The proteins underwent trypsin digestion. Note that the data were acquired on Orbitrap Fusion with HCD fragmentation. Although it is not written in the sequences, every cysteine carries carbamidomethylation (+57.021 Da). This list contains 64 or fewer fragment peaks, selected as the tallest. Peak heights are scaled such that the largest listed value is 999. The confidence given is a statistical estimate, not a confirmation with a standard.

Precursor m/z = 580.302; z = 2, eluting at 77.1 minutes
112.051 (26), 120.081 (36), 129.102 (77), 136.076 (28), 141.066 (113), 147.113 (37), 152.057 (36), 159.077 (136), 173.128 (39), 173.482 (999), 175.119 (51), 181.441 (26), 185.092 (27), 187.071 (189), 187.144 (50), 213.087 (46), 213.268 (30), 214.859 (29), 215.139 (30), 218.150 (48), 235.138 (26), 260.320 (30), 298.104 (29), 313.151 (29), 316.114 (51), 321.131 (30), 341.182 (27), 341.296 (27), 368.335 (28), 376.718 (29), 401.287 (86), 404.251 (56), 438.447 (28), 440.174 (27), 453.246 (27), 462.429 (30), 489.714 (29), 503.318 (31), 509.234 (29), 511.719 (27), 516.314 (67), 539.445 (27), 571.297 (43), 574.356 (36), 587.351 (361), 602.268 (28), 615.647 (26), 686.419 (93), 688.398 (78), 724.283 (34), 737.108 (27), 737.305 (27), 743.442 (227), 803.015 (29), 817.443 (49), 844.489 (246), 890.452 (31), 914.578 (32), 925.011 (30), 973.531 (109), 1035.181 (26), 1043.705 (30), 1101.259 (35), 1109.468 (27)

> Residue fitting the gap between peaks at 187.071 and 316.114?
It works out to 129.043, which fits glutamate (E) (residue mass 129.043).

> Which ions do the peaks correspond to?
587.351  y5
844.489  y8
743.442  y7
187.071  b2
159.077  a2
973.531  y9
686.419  y6
401.287  y3
516.314  y4
175.119  y1
316.114  b3
571.297  p-H2O 2+
298.104  b3-H2O

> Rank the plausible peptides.
GEETGVADLLR
Probability: 0.99
Runners-up: none